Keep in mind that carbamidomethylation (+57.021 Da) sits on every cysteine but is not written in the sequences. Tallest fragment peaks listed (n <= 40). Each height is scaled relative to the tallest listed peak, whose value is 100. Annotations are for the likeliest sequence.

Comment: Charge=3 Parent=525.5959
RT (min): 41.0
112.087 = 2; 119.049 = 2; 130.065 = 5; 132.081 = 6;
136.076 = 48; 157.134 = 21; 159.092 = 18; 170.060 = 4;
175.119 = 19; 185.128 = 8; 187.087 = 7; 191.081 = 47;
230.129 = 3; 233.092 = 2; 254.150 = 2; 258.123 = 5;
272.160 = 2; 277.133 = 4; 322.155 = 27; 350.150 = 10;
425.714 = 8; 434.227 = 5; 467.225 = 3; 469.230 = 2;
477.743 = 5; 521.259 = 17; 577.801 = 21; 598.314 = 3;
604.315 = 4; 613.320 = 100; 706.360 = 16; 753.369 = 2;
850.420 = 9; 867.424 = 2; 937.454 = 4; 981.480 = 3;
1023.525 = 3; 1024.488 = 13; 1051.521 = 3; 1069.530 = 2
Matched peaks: 112.087 (immonium R-NH3); 136.076 (immonium Y); 157.134 (int. AI-CO); 159.092 (immonium W); 175.119 (y1); 185.128 (int. AI); 230.129 (int. WA-CO); 254.150 (int. AIS-H2O); 258.123 (int. WA); 272.160 (int. AIS); 322.155 (a2); 350.150 (b2); 425.714 (y6-NH3²⁺); 434.227 (y6²⁺); 467.225 (y3); 469.230 (y7-NH3²⁺); 477.743 (y7²⁺); 521.259 (y8²⁺); 577.801 (y9²⁺); 604.315 (y10-H2O²⁺); 613.320 (y10²⁺); 706.360 (y11²⁺); 753.369 (y5-NH3); 850.420 (y6-NH3); 937.454 (y7-NH3); 1024.488 (y8-NH3)
Plausible peptides:
1. YWAISSPFRYER, probability 99%
PTMs: none | Error: -1.2 ppm | Share of listed intensity explained: 80% | Backbone bonds with an ion: 8 of 11 | Residues the ladder does not order: P7-R9, Y10-E11

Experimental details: The technique used to fragment the peptides was HCD. The sample consists of synthetic peptides.